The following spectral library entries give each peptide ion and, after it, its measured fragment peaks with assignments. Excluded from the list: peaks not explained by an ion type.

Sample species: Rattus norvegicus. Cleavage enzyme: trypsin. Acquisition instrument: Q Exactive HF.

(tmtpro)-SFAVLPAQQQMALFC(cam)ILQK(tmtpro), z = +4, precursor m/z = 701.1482
```text
[120.081,1626] (imm(F))
[141.102,280] (int PA-CO)
[169.097,371] (int PA)
[246.127,445] (int C(cam)I-CO)
[257.124,518] (int QQ)
[274.122,265] (int C(cam)I)
[297.156,1257] (int PAQ)
[305.214,493] (tag ion)
[308.106,387] (int FC(cam))
[392.246,454] (b_1+)
[421.190,339] (int LFC(cam))
[425.214,907] (int PAQQ)
[451.320,4104] (y_1+)
[539.315,901] (b_2+)
[553.272,1311] (int PAQQQ)
[561.369,388] (y_2-H2O+)
[562.351,1937] (y_2-NH3+)
[579.378,4514] (y_2+)
[582.357,366] (a_3+)
[610.352,5400] (b_3+)
[675.436,257] (y_3-NH3+)
[681.425,864] (a_4+)
[684.313,695] (int PAQQQM)
[692.462,3816] (y_3+)
[709.420,10000] (b_4+)
[794.510,360] (a_5+)
[805.546,926] (y_4+)
[822.504,9468] (b_5+)
[965.576,1047] (y_5+)
[990.596,709] (b_7+)
[1112.645,837] (y_6+)
[1118.653,759] (b_8+)
[1225.729,431] (y_7+)
[1246.710,746] (b_9+)
[1296.767,335] (y_8+)
[1374.769,1115] (b_10+)
[1505.810,1394] (b_11+)
```
Estimated probability: 0.99

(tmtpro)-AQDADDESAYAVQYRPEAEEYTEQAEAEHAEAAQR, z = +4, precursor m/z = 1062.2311
```text
[110.071,1128] (imm(H))
[136.076,2185] (imm(Y))
[175.119,719] (y_1+)
[376.251,684] (b_1+)
[445.251,1128] (y_4+)
[504.310,620] (b_2+)
[574.294,1177] (y_5+)
[619.337,1508] (b_3+)
[645.331,2659] (y_6+)
[690.373,1044] (b_4+)
[782.390,4883] (y_7+)
[805.401,1406] (b_5+)
[911.432,2162] (y_8+)
[920.427,1855] (b_6+)
[982.469,3455] (y_9+)
[1049.470,1514] (b_7+)
[1093.501,650] (y_10-H2O+)
[1111.512,3013] (y_10+)
[1118.491,1558] (b_8-H2O+)
[1136.501,1271] (b_8+)
[1182.549,3279] (y_11+)
[1189.528,2313] (b_9-H2O+)
[1207.543,2729] (b_9+)
[1293.585,1359] (y_12-NH3+)
[1310.607,1467] (y_12+)
[1370.603,1338] (b_10+)
[1441.641,1262] (b_11+)
[1540.702,1311] (b_12+)
[1987.930,1809] (b_15+)
[2214.026,778] (b_17+)
[2285.063,549] (b_18+)
[2515.152,634] (a_20+)
[2543.148,4604] (b_20+)
[2578.143,503] (y_22+)
[2678.218,729] (a_21+)
[2688.183,761] (b_21-H2O+)
[2706.208,3599] (b_21+)
[2789.249,986] (b_22-H2O+)
[2876.303,2062] (y_25+)
[2908.303,602] (a_23+)
[2918.289,584] (b_23-H2O+)
[2936.301,2876] (b_23+)
[3039.369,1727] (y_26+)
[3064.359,1002] (b_24+)
[3110.406,864] (y_27+)
[3135.396,1097] (b_25+)
[3197.439,1038] (y_28+)
[3264.437,698] (b_26+)
[3326.481,662] (y_29+)
[3335.482,511] (b_27+)
[3441.505,589] (y_30+)
[3464.517,880] (b_28+)
[3601.577,713] (b_29+)
[3627.573,654] (y_32+)
[3801.658,970] (b_31+)
[3853.648,474] (y_34-NH3+)
[4071.768,854] (b_34+)
[4245.892,10000] (precursor+)
```
Estimated probability: 0.99

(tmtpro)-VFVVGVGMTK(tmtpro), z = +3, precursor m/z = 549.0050
```text
[120.081,684] (imm(F))
[157.097,741] (int VG)
[161.074,526] (int GM-CO)
[189.069,225] (int GM)
[205.100,136] (int MT-CO)
[214.118,560] (int GVG)
[233.095,191] (int MT)
[256.165,127] (int VVG)
[267.682,144] (y_2-H2O++)
[290.117,214] (int GMT)
[305.214,1002] (tag ion)
[376.288,479] (a_1+)
[404.282,2238] (b_1+)
[451.320,3899] (y_1+)
[523.356,314] (a_2+)
[534.357,305] (y_2-H2O+)
[551.351,4811] (b_2+)
[552.368,5621] (y_2+)
[622.424,1058] (a_3+)
[650.419,10000] (b_3+)
[665.398,480] (y_3-H2O+)
[683.408,1391] (y_3+)
[721.494,221] (a_4+)
[722.419,1595] (y_4-H2O+)
[740.429,4061] (y_4+)
[749.488,3398] (b_4+)
[806.509,9345] (b_5+)
[839.500,182] (y_5+)
[877.584,243] (a_6+)
[878.507,230] (y_6-H2O+)
[896.518,534] (y_6+)
[905.577,548] (b_6+)
[962.599,1182] (b_7+)
```
Estimated probability: 0.99